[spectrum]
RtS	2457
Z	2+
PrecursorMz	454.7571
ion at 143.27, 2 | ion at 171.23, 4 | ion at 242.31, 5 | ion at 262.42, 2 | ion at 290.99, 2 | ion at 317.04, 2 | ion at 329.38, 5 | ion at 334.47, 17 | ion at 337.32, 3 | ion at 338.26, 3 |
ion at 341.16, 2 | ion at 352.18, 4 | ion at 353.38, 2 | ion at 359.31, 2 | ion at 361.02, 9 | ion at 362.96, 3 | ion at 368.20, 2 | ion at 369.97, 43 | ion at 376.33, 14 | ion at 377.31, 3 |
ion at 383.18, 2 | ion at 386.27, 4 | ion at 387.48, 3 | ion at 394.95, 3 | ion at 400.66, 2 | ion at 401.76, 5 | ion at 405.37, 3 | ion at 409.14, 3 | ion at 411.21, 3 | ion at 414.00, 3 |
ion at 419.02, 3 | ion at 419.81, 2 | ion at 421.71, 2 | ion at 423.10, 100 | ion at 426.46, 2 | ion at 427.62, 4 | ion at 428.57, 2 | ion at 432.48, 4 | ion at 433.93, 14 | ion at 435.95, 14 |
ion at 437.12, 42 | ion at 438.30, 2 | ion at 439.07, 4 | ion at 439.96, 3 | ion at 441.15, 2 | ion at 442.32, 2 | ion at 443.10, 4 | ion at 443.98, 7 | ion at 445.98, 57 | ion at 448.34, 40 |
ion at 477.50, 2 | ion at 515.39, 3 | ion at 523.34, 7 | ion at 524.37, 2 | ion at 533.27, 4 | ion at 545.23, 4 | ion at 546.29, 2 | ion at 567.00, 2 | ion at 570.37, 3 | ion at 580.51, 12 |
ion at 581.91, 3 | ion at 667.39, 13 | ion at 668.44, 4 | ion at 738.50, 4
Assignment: GIASGM[Oxidation]K[TMT6plex], probability 0.99
Mods: oxidation on M6 and a TMT 6/10/11-plex tag on K7
Monoisotopic mass: 907.5000 Da
Precursor mass error: -0.4 ppm
Bonds covered: 5 of 6
Measured neutral mass: 907.500 Da
Residues the ladder does not order: G1-I2
Fragment ions: 171.23: b2, 242.31: b3, 329.38: b4, 334.47: y4²⁺, 359.31: y1-NH3, 361.02: y5-H2O²⁺, 368.20: b5-H2O, 369.97: y5²⁺, 376.33: y1, 377.31: y1 iso1, 386.27: b5, 445.98: precursor-H2O²⁺, 523.34: y2, 524.37: y2 iso1, 533.27: b6, 580.51: y3, 667.39: y4, 668.44: y4 iso1, 738.50: y5

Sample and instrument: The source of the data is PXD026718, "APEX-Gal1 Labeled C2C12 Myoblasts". Sample organism: Mus musculus. The protease used was trypsin. Fragmentation: CID; instrument: Orbitrap Fusion. Fragments were measured at unit resolution, so match them within 0.5 m/z.